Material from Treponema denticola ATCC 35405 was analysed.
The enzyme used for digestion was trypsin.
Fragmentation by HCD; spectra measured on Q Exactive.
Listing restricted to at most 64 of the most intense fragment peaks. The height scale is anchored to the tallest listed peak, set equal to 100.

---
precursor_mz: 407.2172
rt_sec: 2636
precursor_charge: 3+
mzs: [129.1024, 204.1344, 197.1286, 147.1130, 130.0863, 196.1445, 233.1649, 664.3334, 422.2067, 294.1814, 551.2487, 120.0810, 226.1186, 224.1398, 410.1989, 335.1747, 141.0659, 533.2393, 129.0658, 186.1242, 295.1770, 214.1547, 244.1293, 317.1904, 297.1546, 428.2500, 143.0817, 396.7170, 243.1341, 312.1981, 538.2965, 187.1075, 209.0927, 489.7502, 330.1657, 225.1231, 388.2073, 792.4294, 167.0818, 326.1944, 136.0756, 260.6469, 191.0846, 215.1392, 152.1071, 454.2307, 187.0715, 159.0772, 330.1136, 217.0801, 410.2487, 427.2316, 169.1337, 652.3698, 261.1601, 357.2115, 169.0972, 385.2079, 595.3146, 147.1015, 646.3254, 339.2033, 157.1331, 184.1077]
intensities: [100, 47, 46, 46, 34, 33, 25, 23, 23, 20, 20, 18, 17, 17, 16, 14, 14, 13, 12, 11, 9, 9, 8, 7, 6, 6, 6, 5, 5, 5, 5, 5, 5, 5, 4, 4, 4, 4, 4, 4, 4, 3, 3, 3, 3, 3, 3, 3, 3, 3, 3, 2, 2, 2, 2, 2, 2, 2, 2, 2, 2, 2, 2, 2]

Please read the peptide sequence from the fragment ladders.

In neutral form, the 3+ precursor at m/z 407.2172 has a mass of 1218.630 Da.

y series read C-terminus first; origin at water plus a proton (19.018):
y1 147.1130: +128.0952 = K
y2 204.1344: +57.0214 = G
y3 335.1747: +131.0403 = M
y4 422.2067: +87.0320 = S
y5 551.2487: +129.0420 = E
y6 664.3334: +113.0847 = L/I
y7 792.4294: +128.0960 = K
Between the last y ion and the whole peptide (MH+): 427.21 = a stretch of undetermined residues

That gives (427.21 Da)KLESMGK; these steps do not settle the rest. Each L may be isoleucine.

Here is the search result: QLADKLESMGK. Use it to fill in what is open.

QLAD accounts for the 427.21 gap (calc. 427.207).
Total: 1218.628 Da calculated, 1218.630 Da from the precursor.

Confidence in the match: 99%
Peak identities: y1-H2O = 129.1024; y1-NH3 = 130.0863; y1 = 147.1130; int(AD-CO) = 159.0772; y2-H2O = 186.1242; int(AD) = 187.0715; y2-NH3 = 187.1075; y2 = 204.1344; a2 = 214.1547; int(LE-CO) = 215.1392; int(ES) = 217.0801; b2-H2O = 224.1398; b2-NH3 = 225.1231; int(LE) = 243.1341; int(DK) = 244.1293; b3-H2O = 295.1770; b6-H2O(2+) = 326.1944; int(LES) = 330.1657; y3 = 335.1747; int(DKL) = 357.2115; y7-NH3(2+) = 388.2073; y7(2+) = 396.7170; b4-H2O = 410.1989; y4 = 422.2067; int(LADK) = 428.2500; y8(2+) = 454.2307; y9(2+) = 489.7502; y5-H2O = 533.2393; b5-H2O = 538.2965; y5 = 551.2487; y6-H2O = 646.3254; b6-NH3 = 652.3698; y6 = 664.3334; y7 = 792.4294